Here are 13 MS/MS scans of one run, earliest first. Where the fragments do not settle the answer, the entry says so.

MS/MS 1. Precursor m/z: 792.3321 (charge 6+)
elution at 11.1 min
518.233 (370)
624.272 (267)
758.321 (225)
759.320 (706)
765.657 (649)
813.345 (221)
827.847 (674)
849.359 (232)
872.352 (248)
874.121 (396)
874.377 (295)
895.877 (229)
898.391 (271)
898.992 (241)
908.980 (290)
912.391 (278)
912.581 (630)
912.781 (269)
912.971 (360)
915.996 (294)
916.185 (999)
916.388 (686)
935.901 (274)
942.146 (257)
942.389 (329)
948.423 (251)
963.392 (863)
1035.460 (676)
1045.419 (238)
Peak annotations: none
Assignment: no confident match

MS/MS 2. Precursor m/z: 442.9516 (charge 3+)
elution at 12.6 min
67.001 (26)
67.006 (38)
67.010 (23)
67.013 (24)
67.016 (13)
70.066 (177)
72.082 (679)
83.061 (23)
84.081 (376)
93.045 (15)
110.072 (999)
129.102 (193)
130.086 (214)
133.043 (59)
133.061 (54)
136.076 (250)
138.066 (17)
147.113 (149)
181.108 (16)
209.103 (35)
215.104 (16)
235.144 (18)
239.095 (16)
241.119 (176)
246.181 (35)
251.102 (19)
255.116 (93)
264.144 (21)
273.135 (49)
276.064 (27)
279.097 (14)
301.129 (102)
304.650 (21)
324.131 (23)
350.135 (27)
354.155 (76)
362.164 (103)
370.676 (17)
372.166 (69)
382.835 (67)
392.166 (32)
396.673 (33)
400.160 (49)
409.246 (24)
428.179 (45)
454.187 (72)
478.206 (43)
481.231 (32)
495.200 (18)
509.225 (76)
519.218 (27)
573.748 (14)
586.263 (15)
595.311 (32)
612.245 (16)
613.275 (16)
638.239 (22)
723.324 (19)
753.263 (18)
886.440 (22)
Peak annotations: none
Assignment: unidentified

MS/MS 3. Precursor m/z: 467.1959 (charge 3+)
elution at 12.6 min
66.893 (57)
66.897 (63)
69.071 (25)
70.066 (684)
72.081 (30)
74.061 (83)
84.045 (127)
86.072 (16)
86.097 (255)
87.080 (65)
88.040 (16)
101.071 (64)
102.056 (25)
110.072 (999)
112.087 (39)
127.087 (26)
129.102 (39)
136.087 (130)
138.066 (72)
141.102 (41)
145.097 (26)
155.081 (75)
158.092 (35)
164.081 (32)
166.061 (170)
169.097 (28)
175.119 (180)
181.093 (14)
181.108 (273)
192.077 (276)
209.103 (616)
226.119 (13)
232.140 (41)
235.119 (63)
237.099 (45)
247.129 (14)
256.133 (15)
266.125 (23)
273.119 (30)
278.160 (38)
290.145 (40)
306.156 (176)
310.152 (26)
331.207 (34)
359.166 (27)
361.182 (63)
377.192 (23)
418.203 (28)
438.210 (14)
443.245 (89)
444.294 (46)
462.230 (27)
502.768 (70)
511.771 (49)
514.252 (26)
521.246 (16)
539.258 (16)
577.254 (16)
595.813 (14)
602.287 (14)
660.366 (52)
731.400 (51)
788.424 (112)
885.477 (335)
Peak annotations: none
Assignment: unassigned
Seems to contain ions of: AHPAHPGASELVGR (3+, m/z 466.91): y1 (175.12) | b2 (209.10) | y2 (232.14) | b3 (306.16) | y3 (331.21) | b4 (377.19) | y4 (444.29) | b5 (514.25) | y6 (660.37) | y7 (731.40) | y8 (788.42) | y9 (885.48)

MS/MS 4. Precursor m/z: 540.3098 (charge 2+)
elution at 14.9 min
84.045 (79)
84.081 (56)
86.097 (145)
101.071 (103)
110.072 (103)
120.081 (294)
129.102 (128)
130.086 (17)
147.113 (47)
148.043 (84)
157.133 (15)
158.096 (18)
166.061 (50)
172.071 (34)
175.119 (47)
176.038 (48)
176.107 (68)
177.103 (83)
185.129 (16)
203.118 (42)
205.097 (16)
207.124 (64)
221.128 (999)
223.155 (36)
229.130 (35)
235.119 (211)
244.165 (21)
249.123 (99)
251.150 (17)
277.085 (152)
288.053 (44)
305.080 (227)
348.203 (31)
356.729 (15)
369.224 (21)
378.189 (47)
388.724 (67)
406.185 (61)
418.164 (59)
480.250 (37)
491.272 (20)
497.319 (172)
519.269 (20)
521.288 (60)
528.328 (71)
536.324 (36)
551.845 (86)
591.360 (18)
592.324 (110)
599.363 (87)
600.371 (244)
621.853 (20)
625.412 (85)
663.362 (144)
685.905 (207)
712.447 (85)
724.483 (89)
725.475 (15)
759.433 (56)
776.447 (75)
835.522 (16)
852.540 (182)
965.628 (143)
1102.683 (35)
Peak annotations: none
Assignment: none found
Seems to contain ions of: TFGNPHIQVKPRPK (3+, m/z 540.31): y1 (147.11) | y2 (244.17) | b2 (249.12) | y4 (497.32) | y5 (625.41) | y6 (724.48) | y7 (852.54) | y8 (965.63) | y9 (1102.68)

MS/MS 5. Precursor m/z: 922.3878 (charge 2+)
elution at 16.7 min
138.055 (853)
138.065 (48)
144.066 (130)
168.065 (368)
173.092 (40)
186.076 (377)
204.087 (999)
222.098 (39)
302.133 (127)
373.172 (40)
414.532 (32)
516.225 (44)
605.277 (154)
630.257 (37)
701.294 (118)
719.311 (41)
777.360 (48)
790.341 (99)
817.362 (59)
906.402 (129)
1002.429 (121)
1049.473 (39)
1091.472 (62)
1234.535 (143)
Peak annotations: none
Assignment: not identified

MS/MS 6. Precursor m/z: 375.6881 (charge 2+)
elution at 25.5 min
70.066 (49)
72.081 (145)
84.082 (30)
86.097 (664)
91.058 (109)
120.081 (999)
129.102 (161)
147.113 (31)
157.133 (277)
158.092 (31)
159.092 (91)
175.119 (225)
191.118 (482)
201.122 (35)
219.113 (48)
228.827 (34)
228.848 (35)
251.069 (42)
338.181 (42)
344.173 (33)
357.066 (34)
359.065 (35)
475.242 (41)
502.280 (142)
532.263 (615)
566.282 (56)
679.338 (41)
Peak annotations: none
Assignment: no peptide assigned

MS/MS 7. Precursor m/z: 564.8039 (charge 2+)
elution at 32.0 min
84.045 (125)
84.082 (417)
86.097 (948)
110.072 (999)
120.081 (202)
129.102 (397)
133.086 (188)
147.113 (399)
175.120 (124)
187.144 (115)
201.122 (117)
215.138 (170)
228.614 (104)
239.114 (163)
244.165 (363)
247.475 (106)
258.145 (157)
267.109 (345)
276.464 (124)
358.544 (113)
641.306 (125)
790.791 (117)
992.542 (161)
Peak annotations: none
Assignment: unassigned

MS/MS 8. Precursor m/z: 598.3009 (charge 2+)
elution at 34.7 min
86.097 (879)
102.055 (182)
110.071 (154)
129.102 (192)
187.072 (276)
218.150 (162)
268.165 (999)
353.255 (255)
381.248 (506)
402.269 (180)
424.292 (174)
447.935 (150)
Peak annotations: y2 +AK (218.15) | y1-H2O (129.10) | L/I immonium (86.10) | H immonium (110.07)
Assignment: TGFYHIAMGAK, probability 55%

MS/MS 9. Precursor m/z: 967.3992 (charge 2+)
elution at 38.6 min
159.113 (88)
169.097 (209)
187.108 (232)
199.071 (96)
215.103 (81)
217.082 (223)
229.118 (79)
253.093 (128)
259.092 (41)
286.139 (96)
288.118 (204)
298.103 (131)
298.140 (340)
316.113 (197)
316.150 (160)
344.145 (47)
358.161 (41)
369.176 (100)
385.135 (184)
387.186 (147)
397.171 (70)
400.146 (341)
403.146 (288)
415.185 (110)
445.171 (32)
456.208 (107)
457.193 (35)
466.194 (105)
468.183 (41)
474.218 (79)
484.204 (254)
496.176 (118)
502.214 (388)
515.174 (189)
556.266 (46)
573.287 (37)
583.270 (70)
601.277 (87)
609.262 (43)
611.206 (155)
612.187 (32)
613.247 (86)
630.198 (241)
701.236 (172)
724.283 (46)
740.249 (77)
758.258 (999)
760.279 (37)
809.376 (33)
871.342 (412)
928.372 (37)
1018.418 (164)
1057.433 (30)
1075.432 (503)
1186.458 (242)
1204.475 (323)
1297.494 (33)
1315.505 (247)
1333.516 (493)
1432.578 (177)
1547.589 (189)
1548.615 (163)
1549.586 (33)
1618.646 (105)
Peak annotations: none
Assignment: not identified

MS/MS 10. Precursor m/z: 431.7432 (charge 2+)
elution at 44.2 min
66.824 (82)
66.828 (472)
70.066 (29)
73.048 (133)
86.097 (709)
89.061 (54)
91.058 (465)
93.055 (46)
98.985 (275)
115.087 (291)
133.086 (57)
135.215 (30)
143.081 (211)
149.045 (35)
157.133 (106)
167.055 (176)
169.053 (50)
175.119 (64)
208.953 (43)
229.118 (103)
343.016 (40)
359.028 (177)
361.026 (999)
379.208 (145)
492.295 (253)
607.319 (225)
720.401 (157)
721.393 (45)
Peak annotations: none
Assignment: unknown

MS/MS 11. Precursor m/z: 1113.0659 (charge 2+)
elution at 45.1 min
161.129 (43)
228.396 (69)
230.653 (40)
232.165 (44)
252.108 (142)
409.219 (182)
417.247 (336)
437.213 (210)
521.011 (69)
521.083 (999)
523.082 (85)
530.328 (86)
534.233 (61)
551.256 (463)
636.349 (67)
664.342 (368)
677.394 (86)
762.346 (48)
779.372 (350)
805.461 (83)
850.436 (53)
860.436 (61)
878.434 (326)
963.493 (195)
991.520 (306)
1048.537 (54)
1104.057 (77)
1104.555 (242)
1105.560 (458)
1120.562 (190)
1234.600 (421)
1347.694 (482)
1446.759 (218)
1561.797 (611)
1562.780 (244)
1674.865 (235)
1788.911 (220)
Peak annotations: none
Assignment: no peptide assigned

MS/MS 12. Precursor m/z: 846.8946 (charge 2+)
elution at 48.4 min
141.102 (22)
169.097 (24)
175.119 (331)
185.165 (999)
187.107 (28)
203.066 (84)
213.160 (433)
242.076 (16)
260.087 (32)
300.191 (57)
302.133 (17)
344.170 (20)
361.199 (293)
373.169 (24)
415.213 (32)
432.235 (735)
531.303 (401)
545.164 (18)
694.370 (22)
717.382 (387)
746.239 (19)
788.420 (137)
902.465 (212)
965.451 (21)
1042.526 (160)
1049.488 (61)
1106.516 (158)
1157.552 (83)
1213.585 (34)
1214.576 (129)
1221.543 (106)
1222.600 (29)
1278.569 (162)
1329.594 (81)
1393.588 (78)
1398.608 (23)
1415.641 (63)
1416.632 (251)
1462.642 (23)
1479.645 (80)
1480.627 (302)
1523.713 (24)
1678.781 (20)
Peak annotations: none
Assignment: unassigned

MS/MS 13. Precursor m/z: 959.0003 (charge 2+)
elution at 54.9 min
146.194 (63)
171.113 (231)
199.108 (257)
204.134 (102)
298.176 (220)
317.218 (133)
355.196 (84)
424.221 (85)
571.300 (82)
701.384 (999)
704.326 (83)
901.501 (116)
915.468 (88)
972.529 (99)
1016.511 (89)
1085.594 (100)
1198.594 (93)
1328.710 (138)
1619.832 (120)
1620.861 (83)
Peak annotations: none
Assignment: not identified

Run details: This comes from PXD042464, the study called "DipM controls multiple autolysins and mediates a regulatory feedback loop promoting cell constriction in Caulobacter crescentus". Sample from Caulobacter vibrioides. The sample: strain: NA1000 derivative; material: cells; extract: anti-FLAG co-immunoprecipitation after formaldehyde crosslinking. Enzymatic digestion was performed using trypsin. Tandem mass spectra were obtained on Q Exactive Plus by means of HCD fragmentation.